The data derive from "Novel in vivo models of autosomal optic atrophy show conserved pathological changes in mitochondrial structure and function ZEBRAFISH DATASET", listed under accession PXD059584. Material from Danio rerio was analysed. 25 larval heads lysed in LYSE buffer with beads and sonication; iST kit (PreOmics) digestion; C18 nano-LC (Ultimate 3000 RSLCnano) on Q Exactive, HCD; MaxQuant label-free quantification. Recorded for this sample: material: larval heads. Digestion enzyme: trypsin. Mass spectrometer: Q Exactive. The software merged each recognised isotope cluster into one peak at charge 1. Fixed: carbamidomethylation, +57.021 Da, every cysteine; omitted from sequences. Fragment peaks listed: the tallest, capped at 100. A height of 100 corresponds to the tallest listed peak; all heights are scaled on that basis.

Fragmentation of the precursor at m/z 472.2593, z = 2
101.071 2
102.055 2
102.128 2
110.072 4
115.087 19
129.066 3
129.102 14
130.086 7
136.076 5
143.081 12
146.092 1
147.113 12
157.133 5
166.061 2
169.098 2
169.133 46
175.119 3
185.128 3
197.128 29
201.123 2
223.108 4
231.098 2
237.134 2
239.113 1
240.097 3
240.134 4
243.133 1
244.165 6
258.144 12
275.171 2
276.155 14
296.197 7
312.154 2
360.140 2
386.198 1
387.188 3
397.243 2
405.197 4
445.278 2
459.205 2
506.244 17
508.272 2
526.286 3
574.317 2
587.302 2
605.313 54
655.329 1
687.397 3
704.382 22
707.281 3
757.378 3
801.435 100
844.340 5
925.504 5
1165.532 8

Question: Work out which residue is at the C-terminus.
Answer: Lysine [K].

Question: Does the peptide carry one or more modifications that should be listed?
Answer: No, none to report.

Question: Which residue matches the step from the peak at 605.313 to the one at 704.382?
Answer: The match is valine (V): gap 99.069, residue mass 99.068.

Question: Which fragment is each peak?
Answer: {"Imm-E": 102.055, "a_2": 115.087, "y_1-H2O": 129.102, "y_1-NH3": 130.086, "b_2": 143.081, "y_1": 147.113, "int AP": 169.098, "int PV-CO": 169.133, "int PV": 197.128, "int VT": 201.123, "int TE": 231.098, "b_3": 240.134, "y_2-H2O": 258.144, "y_2": 276.155, "int PVV": 296.197, "int TEE": 360.140, "y_3-H2O": 387.188, "int PVVT": 397.243, "y_3": 405.197, "int VTEE": 459.205, "y_4": 506.244, "int PVVTE": 526.286, "y_5-H2O": 587.302, "y_5": 605.313, "int PVVTEE": 655.329, "y_6": 704.382, "y_7": 801.435}

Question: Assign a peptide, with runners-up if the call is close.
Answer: AAPVVTEEK - confident, 99%

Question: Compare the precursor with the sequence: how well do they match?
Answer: That is an error of +1.9 ppm, since the calculated m/z is 472.2584.

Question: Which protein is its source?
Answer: Delta(14)-sterol reductase LBR (lbr, A0A8M9PP65), residues 150 to 158.